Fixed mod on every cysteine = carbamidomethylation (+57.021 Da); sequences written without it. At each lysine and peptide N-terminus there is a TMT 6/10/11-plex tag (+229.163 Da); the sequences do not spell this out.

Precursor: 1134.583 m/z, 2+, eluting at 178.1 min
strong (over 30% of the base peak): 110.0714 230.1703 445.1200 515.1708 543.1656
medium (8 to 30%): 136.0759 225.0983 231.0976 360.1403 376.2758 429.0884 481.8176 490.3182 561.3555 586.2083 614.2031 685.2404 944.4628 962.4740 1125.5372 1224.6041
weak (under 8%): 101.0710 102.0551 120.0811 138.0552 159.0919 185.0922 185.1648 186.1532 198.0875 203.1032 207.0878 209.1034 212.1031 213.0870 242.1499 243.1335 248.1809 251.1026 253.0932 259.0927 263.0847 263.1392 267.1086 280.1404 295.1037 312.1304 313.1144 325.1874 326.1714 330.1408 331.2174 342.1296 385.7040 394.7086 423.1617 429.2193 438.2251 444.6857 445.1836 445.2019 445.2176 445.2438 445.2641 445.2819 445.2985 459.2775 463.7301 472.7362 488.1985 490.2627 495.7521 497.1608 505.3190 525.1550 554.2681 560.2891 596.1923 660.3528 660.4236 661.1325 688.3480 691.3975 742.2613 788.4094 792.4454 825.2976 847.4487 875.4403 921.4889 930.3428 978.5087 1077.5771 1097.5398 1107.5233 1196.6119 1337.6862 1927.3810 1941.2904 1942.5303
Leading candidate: TQGGSQSSYVLQTEELVVN
Confidence: 0.90
Not ruled out: none
Elemental formula: C94[13C]4H159N24[15N]O36; Explained intensity: 21%; Bonds covered: 9 of 18; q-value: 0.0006; Protein's organism: Homo sapiens; Observed mass: 2267.151 Da; Peptide ends: one end was not made by the enzyme; Residues whose order the peaks leave open: G3-S5, Q12-N19
Fragment ions: 101.0710 imm. Q | 102.0551 imm. E | 136.0759 imm. Y | 230.1703 whole tag | 331.2174 b1 | 459.2775 b2 | 660.3528 b5 | 788.4094 b6 | 847.4487 a7 | 875.4403 b7 | 944.4628 b8-H2O | 962.4740 b8 | 1097.5398 a9 | 1107.5233 b9-H2O | 1125.5372 b9 | 1196.6119 a10 | 1224.6041 b10 | 1337.6862 b11

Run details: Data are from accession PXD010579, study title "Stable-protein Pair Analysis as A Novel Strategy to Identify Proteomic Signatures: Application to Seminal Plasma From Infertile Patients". Species sampled: Homo sapiens. Conditions of this sample: material: seminal plasma. Cleaved with trypsin. Setup: LTQ Orbitrap Velos, HCD.